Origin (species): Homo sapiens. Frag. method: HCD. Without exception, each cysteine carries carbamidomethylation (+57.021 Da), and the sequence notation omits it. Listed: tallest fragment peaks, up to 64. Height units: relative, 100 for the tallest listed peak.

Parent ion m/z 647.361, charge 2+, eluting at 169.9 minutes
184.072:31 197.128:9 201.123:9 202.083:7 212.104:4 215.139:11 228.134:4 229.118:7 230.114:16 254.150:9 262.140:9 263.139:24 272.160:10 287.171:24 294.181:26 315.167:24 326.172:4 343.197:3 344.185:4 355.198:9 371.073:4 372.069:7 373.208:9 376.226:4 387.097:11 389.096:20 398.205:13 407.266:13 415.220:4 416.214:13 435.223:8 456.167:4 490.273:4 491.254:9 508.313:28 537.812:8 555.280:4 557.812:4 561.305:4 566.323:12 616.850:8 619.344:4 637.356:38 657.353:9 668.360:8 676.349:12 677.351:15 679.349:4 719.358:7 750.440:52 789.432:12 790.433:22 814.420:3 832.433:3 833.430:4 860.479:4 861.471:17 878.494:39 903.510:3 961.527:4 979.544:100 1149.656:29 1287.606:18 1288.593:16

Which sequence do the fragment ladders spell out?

With a charge of 2+, the precursor at m/z 647.361 amounts to 1292.707 Da as a neutral molecule.

y-ion series, C-terminus onward, starting at 19.018 (water plus a proton):
y2 294.181: +275.163 = a gap that fits F + K (order open)
y3 407.266: +113.085 = L/I
y4 508.313: +101.047 = T
y5 637.356: +129.043 = E
y6 750.440: +113.084 = L/I
y7 878.494: +128.054 = Q
y8 979.544: +101.050 = T
y10 1149.656: +170.112 = a gap that fits A + V, or G + L/I (order open)
Gap from the last y ion to MH+: 144.06 = a gap that fits G + S (order open)

b ions in order from the N-terminus, measured from a proton (1.007):
b2 202.083: +201.076 = a gap that fits N + S (order open)
b3 315.167: +113.084 = L/I
b4 416.214: +101.047 = T
b6 657.353: +241.139 = a gap that fits L/I + Q (order open)

b 202.083 plus y 1149.656 differs from the neutral mass plus two protons by 57.02 = G

Combined: <144.06>GLTQLETL<275.163>. These steps give only the mass of each gap. L is written for L/I.

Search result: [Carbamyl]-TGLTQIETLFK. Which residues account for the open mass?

Gap 144.06 -> [Carbamyl]-T (144.053)
Gap 275.163 -> FK (275.163)
The peptide's calculated mass is 1292.698 Da.

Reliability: near certain, 99%
Peak identities: {"b2-H2O": 184.072, "internal-LT-H2O": 197.128, "b2": 202.083, "internal-TQ-H2O": 212.104, "internal-LT": 215.139, "internal-TQ": 230.114, "internal-GLT-H2O": 254.150, "internal-GLT": 272.160, "a3": 287.171, "y2": 294.181, "b3": 315.167, "internal-IET-H2O": 326.172, "internal-LTQ": 343.197, "internal-IET": 344.185, "b4-H2O": 398.205, "y3": 407.266, "b4": 416.214, "y8^2": 490.273, "internal-ETLF": 491.254, "y4": 508.313, "y9-H2O^2": 537.812, "y10-H2O^2": 566.323, "y5-H2O": 619.344, "y5": 637.356, "b6": 657.353, "y6": 750.440, "y7-NH3": 861.471, "y7": 878.494, "y8-H2O": 961.527, "y8": 979.544, "y10": 1149.656}